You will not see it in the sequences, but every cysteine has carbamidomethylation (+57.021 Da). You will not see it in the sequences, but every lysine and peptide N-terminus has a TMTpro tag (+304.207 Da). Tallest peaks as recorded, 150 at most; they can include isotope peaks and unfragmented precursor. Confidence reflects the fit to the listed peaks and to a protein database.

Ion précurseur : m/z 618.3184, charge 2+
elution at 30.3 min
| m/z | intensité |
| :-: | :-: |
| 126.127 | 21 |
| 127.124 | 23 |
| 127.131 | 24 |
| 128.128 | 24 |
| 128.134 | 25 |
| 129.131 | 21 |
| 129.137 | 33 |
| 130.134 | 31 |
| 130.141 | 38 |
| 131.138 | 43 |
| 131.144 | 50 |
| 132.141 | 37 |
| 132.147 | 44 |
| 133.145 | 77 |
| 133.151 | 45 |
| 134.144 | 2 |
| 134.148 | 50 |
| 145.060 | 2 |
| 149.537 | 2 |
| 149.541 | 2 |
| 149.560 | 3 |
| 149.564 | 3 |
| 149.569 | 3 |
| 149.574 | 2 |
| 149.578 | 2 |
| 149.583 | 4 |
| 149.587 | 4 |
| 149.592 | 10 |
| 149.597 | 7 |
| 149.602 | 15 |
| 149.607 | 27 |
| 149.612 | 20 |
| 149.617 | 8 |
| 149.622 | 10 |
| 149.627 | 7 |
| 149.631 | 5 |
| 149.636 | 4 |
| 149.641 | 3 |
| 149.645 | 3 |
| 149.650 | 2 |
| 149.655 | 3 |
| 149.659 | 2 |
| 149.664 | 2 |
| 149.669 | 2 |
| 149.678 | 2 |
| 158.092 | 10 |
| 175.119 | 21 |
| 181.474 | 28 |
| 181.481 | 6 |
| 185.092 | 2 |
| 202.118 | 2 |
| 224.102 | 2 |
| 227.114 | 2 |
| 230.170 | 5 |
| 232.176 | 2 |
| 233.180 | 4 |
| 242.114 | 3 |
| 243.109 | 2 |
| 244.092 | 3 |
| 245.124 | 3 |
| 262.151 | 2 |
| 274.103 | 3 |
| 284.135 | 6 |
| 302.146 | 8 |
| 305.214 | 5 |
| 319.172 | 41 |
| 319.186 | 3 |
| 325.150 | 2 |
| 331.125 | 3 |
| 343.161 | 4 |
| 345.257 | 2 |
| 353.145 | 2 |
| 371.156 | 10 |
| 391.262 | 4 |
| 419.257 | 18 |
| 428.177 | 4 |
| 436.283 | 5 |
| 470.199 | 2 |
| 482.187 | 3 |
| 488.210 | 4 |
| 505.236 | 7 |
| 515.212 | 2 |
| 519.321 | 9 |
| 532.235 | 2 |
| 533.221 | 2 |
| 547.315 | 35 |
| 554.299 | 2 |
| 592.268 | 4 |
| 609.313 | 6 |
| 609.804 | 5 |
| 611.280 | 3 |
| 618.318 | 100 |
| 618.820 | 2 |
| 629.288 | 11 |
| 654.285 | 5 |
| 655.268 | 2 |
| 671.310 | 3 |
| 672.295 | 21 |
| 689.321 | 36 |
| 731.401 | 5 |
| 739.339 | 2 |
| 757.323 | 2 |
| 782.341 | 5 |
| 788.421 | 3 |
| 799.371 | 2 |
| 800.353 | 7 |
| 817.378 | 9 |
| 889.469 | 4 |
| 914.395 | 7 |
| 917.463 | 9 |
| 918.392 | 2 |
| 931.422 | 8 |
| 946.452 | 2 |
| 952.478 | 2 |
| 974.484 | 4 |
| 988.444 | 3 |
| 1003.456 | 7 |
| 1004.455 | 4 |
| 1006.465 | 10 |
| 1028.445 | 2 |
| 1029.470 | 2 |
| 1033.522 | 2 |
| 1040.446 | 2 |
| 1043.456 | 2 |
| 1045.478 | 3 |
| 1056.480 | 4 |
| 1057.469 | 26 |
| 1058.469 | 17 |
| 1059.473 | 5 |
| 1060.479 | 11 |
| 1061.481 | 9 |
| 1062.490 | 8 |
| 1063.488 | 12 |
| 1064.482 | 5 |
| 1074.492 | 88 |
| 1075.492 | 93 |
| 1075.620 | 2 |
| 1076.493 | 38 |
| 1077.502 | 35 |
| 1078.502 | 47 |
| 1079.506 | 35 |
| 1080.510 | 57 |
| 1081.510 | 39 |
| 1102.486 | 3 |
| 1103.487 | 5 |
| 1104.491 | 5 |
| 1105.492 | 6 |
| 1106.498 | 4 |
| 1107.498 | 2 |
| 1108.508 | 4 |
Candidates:
1) NQPSGEGSR - 99%
Modified residues: only the fixed ones | Monoisotopic mass: 1234.6227 Da | Precursor error: -0.3 ppm | Bonds covered: 8 of 8 | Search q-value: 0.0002 | From protein: Ataxin-1-like (Atxn1l, P0C7T6) | Location: 623-631 | Measured neutral mass: 1234.622 Da
Marked peaks:
m/z 126.127: reporter
m/z 127.124: reporter
m/z 127.131: reporter
m/z 128.128: reporter
m/z 128.134: reporter
m/z 129.131: reporter
m/z 129.137: reporter
m/z 130.134: reporter
m/z 130.141: reporter
m/z 131.138: reporter
m/z 131.144: reporter
m/z 132.141: reporter
m/z 132.147: reporter
m/z 133.145: reporter
m/z 133.151: reporter
m/z 134.144: reporter
m/z 134.148: reporter
m/z 158.092: y1-NH3
m/z 175.119: y1
m/z 224.102: internal PSG-H2O
m/z 242.114: internal PSG
m/z 244.092: internal GEG
m/z 245.124: y2-NH3
m/z 262.151: y2
m/z 274.103: internal SGE
m/z 302.146: y3-NH3
m/z 305.214: whole tag
m/z 319.172: y3
m/z 331.125: internal SGEG
m/z 371.156: internal PSGE
m/z 391.262: a1
m/z 419.257: b1
m/z 428.177: internal PSGEG
m/z 488.210: y5-NH3
m/z 505.236: y5
m/z 515.212: internal PSGEGS
m/z 519.321: a2
m/z 547.315: b2
m/z 592.268: y6
m/z 609.313: prec-H2O^2
m/z 609.804: prec-NH3^2
m/z 618.318: prec^2
m/z 618.820: prec^2 13C
m/z 671.310: y7-H2O
m/z 672.295: y7-NH3
m/z 689.321: y7
m/z 731.401: b4
m/z 788.421: b5
m/z 799.371: y8-H2O
m/z 800.353: y8-NH3
m/z 817.378: y8
m/z 889.469: a6
m/z 917.463: b6
m/z 974.484: b7

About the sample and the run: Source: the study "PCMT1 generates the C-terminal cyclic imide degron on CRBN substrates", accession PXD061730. The study covers Homo sapiens and Mus musculus. The sample: run type: fraction series; material: hippocampus; tmt channels: wild type and Crbn knockout mice (4 each); fraction: 4. Proteolysis was carried out with trypsin. Which instrument and fragmentation? Orbitrap Eclipse and HCD.